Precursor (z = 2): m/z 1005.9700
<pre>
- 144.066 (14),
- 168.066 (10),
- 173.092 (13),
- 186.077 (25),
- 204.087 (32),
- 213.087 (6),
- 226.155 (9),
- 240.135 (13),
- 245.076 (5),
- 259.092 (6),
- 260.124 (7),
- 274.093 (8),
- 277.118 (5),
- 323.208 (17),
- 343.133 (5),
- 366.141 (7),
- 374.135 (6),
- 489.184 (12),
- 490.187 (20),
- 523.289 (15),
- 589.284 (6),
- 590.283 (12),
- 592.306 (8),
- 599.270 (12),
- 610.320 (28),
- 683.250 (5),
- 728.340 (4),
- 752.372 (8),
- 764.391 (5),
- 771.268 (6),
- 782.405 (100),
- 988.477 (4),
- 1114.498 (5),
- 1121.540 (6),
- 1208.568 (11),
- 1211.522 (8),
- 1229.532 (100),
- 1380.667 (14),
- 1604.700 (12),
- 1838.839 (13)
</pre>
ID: [Gln->pyro-Glu]-QDFEKPKEEDPPKAESPG - fairly high, 90%
Modifications: cyclisation to pyroglutamate on the N-terminus
Error: +1.8 ppm
Explained intensity: 62%
Backbone bonds with an ion: 6 of 17
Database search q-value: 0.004
Order not fixed by the main ion series: Q1-F3, E4-K5, P6-E9, P11-E15, P17-G18
Peak labels: 173.092 -> y(2); 213.087 -> int DP; 226.155 -> int KP; 245.076 -> int ED; 259.092 -> int EE; 260.124 -> y(3); 277.118 -> int FE; 323.208 -> int PPK; 374.135 -> b(3); 523.289 -> int PPKAE; 599.270 -> int PKEED; 610.320 -> int PPKAES; 764.391 -> y(8)-H2O; 782.405 -> y(8); 1114.498 -> b(9); 1211.522 -> b(10)-H2O; 1229.532 -> b(10); 1380.667 -> y(13); 1838.839 -> b(16)

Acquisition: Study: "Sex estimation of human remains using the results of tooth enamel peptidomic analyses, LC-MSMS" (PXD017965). Species of origin: Homo sapiens. Enamel etched with 1.5 M HCl (three 4-min or one 10-min incubation), dried, desalted on SDB-XC StageTips; nanoLC on 50 cm C18 column, Q Exactive Plus, data-dependent HCD MS/MS. Experimental condition: material: tooth enamel (archaeological remains). Note that the peptides were measured with no protease digestion.